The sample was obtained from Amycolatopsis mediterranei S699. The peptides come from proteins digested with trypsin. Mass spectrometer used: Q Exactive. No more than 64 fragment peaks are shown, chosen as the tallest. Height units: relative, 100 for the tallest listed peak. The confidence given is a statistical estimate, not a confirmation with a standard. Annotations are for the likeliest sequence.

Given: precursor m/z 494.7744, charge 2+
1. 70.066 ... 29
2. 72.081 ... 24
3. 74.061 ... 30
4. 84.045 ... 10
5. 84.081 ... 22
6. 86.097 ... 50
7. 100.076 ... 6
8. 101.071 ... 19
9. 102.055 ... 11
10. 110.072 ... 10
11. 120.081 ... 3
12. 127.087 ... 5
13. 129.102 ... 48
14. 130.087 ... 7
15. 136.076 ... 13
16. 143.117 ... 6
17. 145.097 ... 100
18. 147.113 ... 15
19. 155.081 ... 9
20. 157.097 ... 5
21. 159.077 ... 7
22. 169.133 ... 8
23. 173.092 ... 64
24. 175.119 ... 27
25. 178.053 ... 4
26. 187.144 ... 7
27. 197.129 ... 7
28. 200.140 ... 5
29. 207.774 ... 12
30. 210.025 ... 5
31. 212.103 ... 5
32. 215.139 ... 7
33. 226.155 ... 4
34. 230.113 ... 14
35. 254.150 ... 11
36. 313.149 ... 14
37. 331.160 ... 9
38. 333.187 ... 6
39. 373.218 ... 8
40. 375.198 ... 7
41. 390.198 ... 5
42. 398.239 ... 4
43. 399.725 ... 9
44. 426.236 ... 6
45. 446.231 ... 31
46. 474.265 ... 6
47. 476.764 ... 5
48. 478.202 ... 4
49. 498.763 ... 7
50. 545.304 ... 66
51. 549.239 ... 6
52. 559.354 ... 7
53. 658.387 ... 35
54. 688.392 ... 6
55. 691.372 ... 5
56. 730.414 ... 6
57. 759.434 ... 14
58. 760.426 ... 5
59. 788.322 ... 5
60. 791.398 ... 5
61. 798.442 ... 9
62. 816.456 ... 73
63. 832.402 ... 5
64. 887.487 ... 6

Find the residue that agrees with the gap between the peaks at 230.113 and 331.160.
Here the gap is 101.047, a match for threonine (T) with its residue mass of 101.048.

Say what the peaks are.
ion	m/z
y1+ +R	175.119
y3+ +AE	375.198
y4+ +A	446.231
y5+ +V	545.304
y6+ +I	658.387
y7+ +T	759.434
y8+ +G	816.456
y9+ +A	887.487
b2+ +TA	173.092
b3+ +G	230.113
b4+ +T	331.160
y8-H2O+	798.442
y8-H2O++	399.725
b2-H2O+	155.081
b3-H2O+	212.103
b4-H2O+	313.149
b5-H2O+	426.236
a1+	74.061
a2+	145.097
GT internal	159.077
TI-CO internal	187.144
TI-H2O internal	197.129
TI internal	215.139
immonium V	72.081
immonium E-H2O	84.045
immonium L/I	86.097
immonium E	102.055

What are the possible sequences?
TAGTIVAAER
P(correct): 99%
Runners-up: -

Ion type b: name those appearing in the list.
b2, b3 and b4.

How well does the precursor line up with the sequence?
Theoretical m/z 494.7747; mass error -0.7 ppm.

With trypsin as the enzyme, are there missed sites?
No.

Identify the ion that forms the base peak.
That peak, m/z 145.097, is a2+: the first 2 residues (TA), charge 1+, minus CO.